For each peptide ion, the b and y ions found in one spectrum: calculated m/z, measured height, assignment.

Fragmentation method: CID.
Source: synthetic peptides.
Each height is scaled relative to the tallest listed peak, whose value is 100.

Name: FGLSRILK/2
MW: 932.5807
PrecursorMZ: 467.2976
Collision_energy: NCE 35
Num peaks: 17
147.1128 17 y1
205.0972 15 b2
260.1969 12 y2
308.7107 1 y5^2+
318.1812 4 b3
337.7029 5 b6^2+
365.2527 21 y6^2+
373.2809 4 y3
394.2449 53 b7^2+
405.2133 2 b4
529.3820 8 y4
561.3143 11 b5
616.4141 42 y5
674.3984 28 b6
729.4981 22 y6
786.5196 21 y7
787.4825 100 b7

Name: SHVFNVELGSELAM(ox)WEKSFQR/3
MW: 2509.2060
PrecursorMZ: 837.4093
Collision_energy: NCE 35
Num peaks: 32
324.1666 16 b3
450.2459 1 y3
471.2350 4 b4
537.2780 6 y4
564.2687 2 y8^2+
585.2780 4 b5
599.7873 2 y9^2+
656.8303 4 b12^2+
665.3729 5 y5
684.3464 7 b6
720.8506 1 y11^2+
764.3666 4 y12^2+
765.8665 1 b14^2+
792.8774 14 y13^2+
794.4155 6 y6
813.3890 5 b7
849.4194 6 y14^2+
913.9407 19 y15^2+
923.4274 1 b16^2+
926.4730 4 b8
963.4749 10 y16^2+
980.4948 4 y7
983.4945 2 b9
1020.4964 24 y17^2+
1094.0306 100 y18^2+
1104.5251 2 b19^2+
1127.5303 2 y8
1143.5648 90 y19^2+
1198.5674 2 y9
1199.5691 3 b11
1312.6532 2 b12
1527.7261 1 y12

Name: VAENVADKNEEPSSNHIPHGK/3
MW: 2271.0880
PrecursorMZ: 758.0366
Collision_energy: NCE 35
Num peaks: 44
300.1554 4 b3
341.1932 9 y3
344.6981 5 y6^2+
401.7196 3 y7^2+
414.1983 11 b4
438.2459 58 y4
445.2356 4 y8^2+
471.2380 3 b9^2+
488.7516 6 y9^2+
513.2667 18 b5
535.7593 5 b10^2+
537.2780 63 y10^2+
551.3300 11 y5
584.3038 11 b6
600.2806 14 b11^2+
601.7993 10 y11^2+
666.3206 5 y12^2+
688.3889 11 y6
692.3230 5 b13^2+
699.3308 22 b7
723.3420 20 y13^2+
735.8390 23 b14^2+
787.3895 59 y14^2+
802.4318 7 y7
827.4258 7 b8
844.9030 25 y15^2+
861.3899 51 b16^2+
880.4215 70 y16^2+
889.4639 8 y8
917.9319 100 b17^2+
929.9557 14 y17^2+
941.4687 6 b9
966.4583 3 b18^2+
976.4959 5 y9
986.9772 28 y18^2+
1034.9878 38 b19^2+
1051.4985 25 y19^2+
1063.4985 7 b20^2+
1070.5112 21 b10
1073.5487 47 y10
1087.0171 4 y20^2+
1199.5538 54 b11
1202.5913 3 y11
1584.7136 1 b15

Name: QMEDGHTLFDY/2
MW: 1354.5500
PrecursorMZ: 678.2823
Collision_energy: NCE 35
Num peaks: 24
260.1064 7 b2
297.1081 72 y2
389.1489 4 b3
426.6980 7 y7^2+
444.1765 47 y3
456.6976 3 b8^2+
504.1759 5 b4
530.2318 17 b9^2+
548.7327 8 y9^2+
557.2606 16 y4
561.1973 4 b5
587.7453 100 b10^2+
614.2530 5 y10^2+
658.3083 12 y5
698.2562 7 b6
795.3672 4 y6
799.3040 8 b7
852.3887 18 y7
912.3880 34 b8
967.4156 18 y8
1059.4564 38 b9
1096.4581 26 y9
1174.4834 9 b10
1227.4987 1 y10

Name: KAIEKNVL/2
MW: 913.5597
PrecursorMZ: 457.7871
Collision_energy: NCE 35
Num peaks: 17
200.1394 6 b2
231.1703 7 y2
285.6841 2 b5^2+
313.2234 16 b3
342.7056 16 b6^2+
345.2133 2 y3
358.2211 3 y6^2+
392.2398 100 b7^2+
393.7396 3 y7^2+
442.2660 27 b4
473.3082 11 y4
570.3610 20 b5
602.3508 15 y5
684.4039 5 b6
715.4349 36 y6
783.4723 10 b7
786.4720 73 y7

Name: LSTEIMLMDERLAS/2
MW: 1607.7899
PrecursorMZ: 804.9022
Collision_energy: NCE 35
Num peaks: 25
290.1711 2 y3
411.1947 1 y7^2+
431.2137 5 b4
446.2722 8 y4
544.2977 9 b5
575.3148 12 y5
654.3203 3 y11^2+
660.3203 98 b11^2+
675.3382 12 b6
690.3417 28 y6
704.8442 2 y12^2+
716.8624 39 b12^2+
748.3602 8 y13^2+
752.3809 100 b13^2+
788.4222 13 b7
821.3822 30 y7
919.4628 10 b8
934.4662 22 y8
1034.4896 7 b9
1065.5067 30 y9
1163.5322 5 b10
1178.5908 7 y10
1307.6334 2 y11
1319.6334 17 b11
1432.7174 9 b12

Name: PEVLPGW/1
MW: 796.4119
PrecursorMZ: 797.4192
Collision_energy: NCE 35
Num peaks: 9
227.1026 5 b2
262.1186 5 y2
326.1711 39 b3
359.1714 100 y3
439.2551 81 b4
472.2554 17 y4
536.3079 9 b5
571.3239 3 y5
593.3293 15 b6

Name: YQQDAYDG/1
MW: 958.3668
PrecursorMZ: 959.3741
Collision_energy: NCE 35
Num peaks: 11
292.1292 6 b2
354.1296 1 y3
420.1878 9 b3
425.1667 2 y4
535.2147 18 b4
540.1936 1 y5
606.2518 45 b5
668.2522 34 y6
769.3151 100 b6
796.3108 3 y7
884.3421 80 b7

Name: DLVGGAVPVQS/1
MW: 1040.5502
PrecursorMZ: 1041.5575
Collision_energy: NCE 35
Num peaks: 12
430.2296 100 y4
513.2667 12 b6
529.2980 11 y5
600.3351 1 y6
612.3351 69 b7
657.3566 2 y7
709.3879 5 b8
714.3781 19 y8
808.4564 29 b9
813.4465 6 y9
926.5306 3 y10
936.5149 61 b10

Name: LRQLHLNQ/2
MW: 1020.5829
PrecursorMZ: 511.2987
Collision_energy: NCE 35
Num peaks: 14
147.0764 3 y1
261.1194 23 y2
270.1924 8 b2
324.7007 12 b5^2+
374.2034 15 y3
381.2427 16 b6^2+
398.2510 10 b3
438.2641 100 b7^2+
454.7567 7 y7^2+
624.3464 3 y5
648.3940 55 b5
752.4050 4 y6
761.4781 55 b6
875.5210 12 b7